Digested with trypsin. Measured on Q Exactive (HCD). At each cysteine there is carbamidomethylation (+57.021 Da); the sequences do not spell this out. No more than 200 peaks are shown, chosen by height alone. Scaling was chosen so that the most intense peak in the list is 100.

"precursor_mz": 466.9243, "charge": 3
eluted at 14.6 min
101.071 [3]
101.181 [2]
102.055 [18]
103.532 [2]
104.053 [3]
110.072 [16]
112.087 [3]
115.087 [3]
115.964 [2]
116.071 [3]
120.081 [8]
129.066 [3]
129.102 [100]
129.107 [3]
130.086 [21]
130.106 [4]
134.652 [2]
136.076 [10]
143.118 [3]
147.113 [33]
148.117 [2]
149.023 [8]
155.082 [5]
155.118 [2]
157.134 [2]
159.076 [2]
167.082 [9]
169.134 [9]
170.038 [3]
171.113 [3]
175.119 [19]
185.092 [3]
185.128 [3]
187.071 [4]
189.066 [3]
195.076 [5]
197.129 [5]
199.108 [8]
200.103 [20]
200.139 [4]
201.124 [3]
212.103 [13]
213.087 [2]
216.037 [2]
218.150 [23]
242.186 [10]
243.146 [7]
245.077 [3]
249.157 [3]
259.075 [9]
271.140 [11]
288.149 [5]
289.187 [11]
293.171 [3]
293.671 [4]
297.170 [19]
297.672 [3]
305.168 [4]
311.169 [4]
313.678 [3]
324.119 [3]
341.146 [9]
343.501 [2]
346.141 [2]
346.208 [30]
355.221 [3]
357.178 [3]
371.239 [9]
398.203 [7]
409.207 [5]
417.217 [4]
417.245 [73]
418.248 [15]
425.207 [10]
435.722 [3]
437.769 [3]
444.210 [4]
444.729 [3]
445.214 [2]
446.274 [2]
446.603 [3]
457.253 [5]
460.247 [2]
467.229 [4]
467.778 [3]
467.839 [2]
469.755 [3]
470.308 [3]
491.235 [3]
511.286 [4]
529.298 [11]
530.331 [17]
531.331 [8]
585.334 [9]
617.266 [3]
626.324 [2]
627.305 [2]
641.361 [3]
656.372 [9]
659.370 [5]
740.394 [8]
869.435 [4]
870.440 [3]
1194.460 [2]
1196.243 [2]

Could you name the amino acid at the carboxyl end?
Lysine, i.e. K.

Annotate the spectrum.
147.113 y1 +K, 218.150 y2 +A, 289.187 y3 +A, 346.208 y4 +G, 417.245 y5 +A, 530.331 y6 +I, 659.370 y7 +E, 242.186 b2 +IK, 529.298 b5 +GET, 313.678 b6 2+ +P, 740.394 b7 +N, 869.435 b8 +E, 129.102 y1-H2O, 130.086 y1-NH3, 200.139 y2-H2O, 201.124 y2-NH3, 641.361 y7-H2O, 511.286 b5-H2O, 305.168 b6-NH3 2+, 200.103 internal AGA, 271.140 internal AGAA, 341.146 internal PNE, 357.178 internal NEI, 102.055 imm E, 130.106 y1-H2O M+1, 148.117 y1 M+1, 418.248 y5 M+1, 531.331 y6 M+1, 870.440 b8 M+1

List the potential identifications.
IKGETPNEIAGAAK (very high)

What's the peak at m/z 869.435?
m/z 869.435 corresponds to b8, i.e. the first 8 residues (IKGETPNE), charge 1+.

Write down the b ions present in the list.
b2, b5, b6, b7 and b8.

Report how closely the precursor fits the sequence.
m/z (calc) = 466.9244; error = -0.3 ppm.